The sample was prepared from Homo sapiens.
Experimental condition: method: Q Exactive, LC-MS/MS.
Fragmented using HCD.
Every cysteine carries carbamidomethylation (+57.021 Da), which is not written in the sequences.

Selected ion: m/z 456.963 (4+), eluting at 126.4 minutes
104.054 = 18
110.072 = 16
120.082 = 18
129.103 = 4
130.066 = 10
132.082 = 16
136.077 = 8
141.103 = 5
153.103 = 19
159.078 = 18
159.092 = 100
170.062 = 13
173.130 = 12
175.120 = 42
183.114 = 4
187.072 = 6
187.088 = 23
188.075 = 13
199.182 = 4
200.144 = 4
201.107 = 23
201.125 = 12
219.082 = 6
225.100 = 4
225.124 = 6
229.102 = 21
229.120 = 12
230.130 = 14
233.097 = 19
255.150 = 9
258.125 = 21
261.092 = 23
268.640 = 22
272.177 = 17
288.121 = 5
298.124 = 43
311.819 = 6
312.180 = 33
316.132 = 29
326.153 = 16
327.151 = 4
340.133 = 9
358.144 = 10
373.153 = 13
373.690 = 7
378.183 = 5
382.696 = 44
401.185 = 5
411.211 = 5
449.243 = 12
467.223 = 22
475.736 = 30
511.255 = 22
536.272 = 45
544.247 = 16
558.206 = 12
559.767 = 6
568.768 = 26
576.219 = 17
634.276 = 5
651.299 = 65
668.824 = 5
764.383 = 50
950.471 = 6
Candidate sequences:
* MEPMSLDAWLDSHHR [near certain, 99%]
Mods: none
Chemical formula: C78H117N23O24S2
Calculated mass: 1823.8083 Da
Protein's organism: Homo sapiens
Precursor neutral mass: 1823.823 Da
Residues whose order the peaks leave open: M1-E2
Fragment matches: M immonium 104.054, H immonium 110.072, int(DA-CO) 159.078, W immonium 159.092, int(SL-CO) 173.130, y1 175.120, int(SL-H2O) 183.114, int(DA) 187.072, int(PM-CO) 201.107, int(SL) 201.125, int(MS) 219.082, int(SH) 225.100, y3 2+ 225.124, int(PM) 229.102, int(LD) 229.120, int(AW-CO) 230.130, a2 233.097, int(AW) 258.125, b2 261.092, y4 2+ 268.640, int(PMS-H2O) 298.124, y2 312.180, int(PMS) 316.132, y5 2+ 326.153, b3-H2O 340.133, b3 358.144, int(DAW) 373.153, y6-H2O 2+ 373.690, y6 2+ 382.696, y3 449.243, y7-NH3 2+ 467.223, y7 2+ 475.736, y8 2+ 511.255, y4 536.272, int(PMSLD) 544.247, b5-H2O 558.206, y9-H2O 2+ 559.767, y9 2+ 568.768, b5 576.219, y5-NH3 634.276, y5 651.299, y11 2+ 668.824, y6 764.383, y7 950.471